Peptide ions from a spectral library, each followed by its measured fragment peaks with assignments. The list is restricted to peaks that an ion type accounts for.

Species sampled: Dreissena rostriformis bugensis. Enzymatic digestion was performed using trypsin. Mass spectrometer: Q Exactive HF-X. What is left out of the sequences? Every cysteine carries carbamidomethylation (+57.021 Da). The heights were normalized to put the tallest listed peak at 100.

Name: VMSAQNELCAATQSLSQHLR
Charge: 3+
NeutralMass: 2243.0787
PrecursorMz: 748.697
mz: [101.071,104.053,110.071,133.043,175.120,203.121,231.118,288.204,318.150,425.260,640.355,753.437,840.469,856.401,968.527,1069.577,1140.623,1211.643,1371.679]
intensity: [29,19,62,26,40,100,46,19,16,26,54,20,68,16,39,58,36,36,47]
annotation: ["immonium Q","immonium M","immonium H","immonium C(cam)","y1","a2","b2","y2","b3","y3","y5","y6","y7","b8-17","y8","y9","y10","y11","y12"]
Match confidence: firm